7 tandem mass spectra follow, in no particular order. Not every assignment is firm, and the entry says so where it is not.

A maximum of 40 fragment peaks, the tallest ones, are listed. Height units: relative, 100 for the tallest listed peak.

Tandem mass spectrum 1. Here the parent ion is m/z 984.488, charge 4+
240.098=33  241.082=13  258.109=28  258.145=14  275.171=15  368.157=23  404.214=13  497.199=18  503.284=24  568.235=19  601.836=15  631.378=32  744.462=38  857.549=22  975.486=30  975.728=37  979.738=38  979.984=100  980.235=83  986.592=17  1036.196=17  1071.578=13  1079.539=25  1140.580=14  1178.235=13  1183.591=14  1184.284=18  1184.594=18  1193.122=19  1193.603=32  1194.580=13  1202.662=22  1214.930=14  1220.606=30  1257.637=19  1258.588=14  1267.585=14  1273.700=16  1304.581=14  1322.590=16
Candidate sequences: {"EQQEAIEHIDEVQ(deam)NEIDRLNEQASEEILKVEQK": "50%", "EQQEAIEHIDEVQN(deam)EIDRLNEQASEEILKVEQK": "40%"}
The fragments leave the site open.
Protein match: Protein SET (SET, Q01105) | Precursor neutral mass: 3933.923 Da
Annotation, taking the likeliest candidate:
mz,ion
240.098,b2-H2O
241.082,b2-NH3
258.109,b2
258.145,y2-NH3
275.171,y2
368.157,b3-H2O
404.214,y3
497.199,b4-H2O
503.284,y4
568.235,b5-H2O
601.836,y10^2
631.378,y5
744.462,y6
857.549,y7
979.984,p-H2O^4
980.235,p-NH3^4
986.592,y8
1071.578,y18^2
1079.539,y27^3
1184.594,y20-NH3^2
1193.122,y20^2
1202.662,y10
1257.637,y21^2
1258.588,b21-H2O^2
1267.585,b21^2
1273.700,y11
1304.581,b11-H2O
1322.590,b11

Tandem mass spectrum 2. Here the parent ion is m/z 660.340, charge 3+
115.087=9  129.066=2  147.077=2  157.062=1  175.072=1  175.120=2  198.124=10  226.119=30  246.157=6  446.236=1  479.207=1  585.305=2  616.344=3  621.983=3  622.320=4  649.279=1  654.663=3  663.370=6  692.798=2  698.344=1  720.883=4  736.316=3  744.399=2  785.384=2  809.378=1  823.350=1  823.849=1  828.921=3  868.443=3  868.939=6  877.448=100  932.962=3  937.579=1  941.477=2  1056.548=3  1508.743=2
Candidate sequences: {"PQPSEDRLPSQQGLAEAR": "99%"}
Modified residues: none | Chemical formula: C82H135N27O30 | Monoisotopic mass: 1977.9868 Da | Protein match: Phosphatidylinositol-3,5-bisphosphate 3-phosphatase MTMR14 (MTMR14, Q8NCE2) | Precursor neutral mass: 1977.998 Da | Residues whose order the peaks leave open: S4-E5, R7-L8, P9-Q11, G13-L14, A15-E16
Annotation:
mz,ion
175.120,y1
198.124,a2
226.119,b2
246.157,y2
446.236,y4
585.305,y16^3
616.344,y6
654.663,p-NH3^3
663.370,y12^2
698.344,internal PSEDRL
720.883,y13^2
744.399,y7
828.921,y15^2
868.443,y16-H2O^2
868.939,y16-NH3^2
877.448,y16^2
932.962,y17-NH3^2
941.477,y17^2
1056.548,y10

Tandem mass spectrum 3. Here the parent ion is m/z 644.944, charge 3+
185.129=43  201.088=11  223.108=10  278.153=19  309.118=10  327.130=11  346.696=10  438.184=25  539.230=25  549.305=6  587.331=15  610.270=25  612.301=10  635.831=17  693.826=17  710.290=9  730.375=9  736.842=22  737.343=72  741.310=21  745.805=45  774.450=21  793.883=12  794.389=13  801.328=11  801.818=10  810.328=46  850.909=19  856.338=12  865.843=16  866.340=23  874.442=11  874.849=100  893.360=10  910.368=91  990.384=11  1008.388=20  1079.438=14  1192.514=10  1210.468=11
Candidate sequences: {"LAEQ(deam)AERYDDMATC(cam)MK": "99%"}
Modified residues: deamidation on Q4 and carbamidomethylation on C14 | Chemical formula: C78H125N21O30S3 | Monoisotopic mass: 1931.8063 Da | Protein match: 14-3-3 protein theta (YWHAQ, P27348) | Precursor neutral mass: 1931.810 Da | Residues whose order the peaks leave open: E6-D9, M15-K16
Annotation:
mz,ion
185.129,b2
201.088,internal AE
278.153,y2
438.184,y3
539.230,y4
610.270,y5
710.290,y11^2
741.310,y6
745.805,y12^2
801.328,y13-H2O^2
801.818,y13-NH3^2
810.328,y13^2
856.338,y7
865.843,y14-H2O^2
866.340,y14-NH3^2
874.849,y14^2
910.368,y15^2
1192.514,b10

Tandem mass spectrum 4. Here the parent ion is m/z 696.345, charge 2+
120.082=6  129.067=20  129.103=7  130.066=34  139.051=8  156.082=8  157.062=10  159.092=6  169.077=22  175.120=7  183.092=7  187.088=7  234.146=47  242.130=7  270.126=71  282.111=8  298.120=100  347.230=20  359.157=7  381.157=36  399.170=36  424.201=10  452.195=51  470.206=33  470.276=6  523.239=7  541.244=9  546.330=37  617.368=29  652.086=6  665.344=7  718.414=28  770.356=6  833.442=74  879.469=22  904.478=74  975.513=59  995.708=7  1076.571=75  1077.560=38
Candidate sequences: {"(ac)-SWTAADTAAQISK": "99%"}
Modified residues: acetylation on the N-terminus | Chemical formula: C60H94N16O22 | Monoisotopic mass: 1390.6729 Da | Protein match: HLA class I histocompatibility antigen, alpha chain G (HLA-G, P17693) | Precursor neutral mass: 1390.675 Da | Residues whose order the peaks leave open: S1-W2, A9-Q10, S12-K13
Annotation:
mz,ion
129.103,y1-H2O
159.092,immonium W
234.146,y2
298.120,b2-H2O
347.230,y3
359.157,internal TAAD
399.170,b3-H2O
470.206,b4-H2O
541.244,b5-H2O
546.330,y5
617.368,y6
718.414,y7
833.442,y8
904.478,y9
975.513,y10
1076.571,y11

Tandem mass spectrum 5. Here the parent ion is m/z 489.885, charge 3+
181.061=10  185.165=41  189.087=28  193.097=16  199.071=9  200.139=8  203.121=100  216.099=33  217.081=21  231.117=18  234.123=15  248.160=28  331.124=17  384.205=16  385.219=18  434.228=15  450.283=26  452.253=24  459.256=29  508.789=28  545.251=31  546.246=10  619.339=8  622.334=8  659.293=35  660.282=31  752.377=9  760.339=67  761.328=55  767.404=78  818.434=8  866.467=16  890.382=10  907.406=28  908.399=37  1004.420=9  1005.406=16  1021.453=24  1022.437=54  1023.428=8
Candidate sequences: {"VMSQN(deam)FTNC(cam)HTK": "45%", "VMSQNFTN(deam)C(cam)HTK": "35%", "VMSQ(deam)NFTNC(cam)HTK": "20%"}
The fragments leave the site open.
Protein match: Ras GTPase-activating protein-binding protein 1 (G3BP1, Q13283) | Precursor neutral mass: 1466.633 Da
Annotation, taking the likeliest candidate:
mz,ion
203.121,a2
231.117,b2
248.160,y2
331.124,internal SQN(deam)
385.219,y3
545.251,y4
659.293,y5
760.339,y6
890.382,y7-NH3
907.406,y7
1004.420,y8-H2O
1005.406,y8-NH3
1022.437,y8

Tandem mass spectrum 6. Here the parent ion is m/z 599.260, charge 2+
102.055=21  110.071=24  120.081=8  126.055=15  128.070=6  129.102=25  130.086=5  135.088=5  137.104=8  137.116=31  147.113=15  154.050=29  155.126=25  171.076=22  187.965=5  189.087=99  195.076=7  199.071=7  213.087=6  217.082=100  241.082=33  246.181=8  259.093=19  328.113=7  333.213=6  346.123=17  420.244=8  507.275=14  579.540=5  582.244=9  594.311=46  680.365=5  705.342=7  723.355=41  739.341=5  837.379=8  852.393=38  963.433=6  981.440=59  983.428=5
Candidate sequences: {"SEEEQ(deam)SSSSVK": "99%"}
Modified residues: deamidation on Q5 | Chemical formula: C46H76N12O25 | Monoisotopic mass: 1196.5045 Da | Protein match: Heterogeneous nuclear ribonucleoproteins C1/C2 (HNRNPC, P07910) | Precursor neutral mass: 1196.505 Da | Residues whose order the peaks leave open: S1-E2
Annotation:
mz,ion
102.055,immonium E
129.102,y1-H2O
130.086,y1-NH3
147.113,y1
189.087,a2
199.071,b2-H2O
217.082,b2
241.082,internal EE-H2O
246.181,y2
259.093,internal EE
328.113,b3-H2O
333.213,y3
346.123,b3
420.244,y4
507.275,y5
594.311,y6
705.342,y7-H2O
723.355,y7
852.393,y8
963.433,y9-H2O
981.440,y9

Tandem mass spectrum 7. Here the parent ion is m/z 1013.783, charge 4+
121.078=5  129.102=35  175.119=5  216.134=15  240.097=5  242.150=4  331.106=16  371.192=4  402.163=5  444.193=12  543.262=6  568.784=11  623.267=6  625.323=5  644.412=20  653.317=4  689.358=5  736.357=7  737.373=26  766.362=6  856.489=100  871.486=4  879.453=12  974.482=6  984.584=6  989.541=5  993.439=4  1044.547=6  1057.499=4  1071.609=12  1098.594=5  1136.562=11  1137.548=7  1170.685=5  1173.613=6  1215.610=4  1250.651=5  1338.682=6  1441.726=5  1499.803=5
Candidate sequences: {"KLHEEEIQELQAQIQEQHVQIDVDVSKPDLTAALR as its M+1 isotope": "50%", "KLHEEEIQELQAQIQEQHVQ(deam)IDVDVSKPDLTAALR": "20%", "KLHEEEIQELQAQ(deam)IQEQHVQIDVDVSKPDLTAALR": "5%", "KLHEEEIQELQAQIQ(deam)EQHVQIDVDVSKPDLTAALR": "5%"}
Protein match: Vimentin (VIM, P08670) | Precursor neutral mass: 4051.103 Da (M+1 peak)
Annotation, taking the likeliest candidate:
mz,ion
175.119,y1
216.134,internal SK
242.150,internal IQ
371.192,internal EIQ
568.784,b9^2
625.323,b10^2
644.412,y6
689.358,b11^2
766.362,b6
856.489,y8
879.453,b7
984.584,y9
1044.547,y19-NH3^2
1071.609,y10
1136.562,b9
1170.685,y11
1499.803,y14

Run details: Material from Homo sapiens was analysed. Digestion protease: trypsin. Acquired with HCD fragmentation.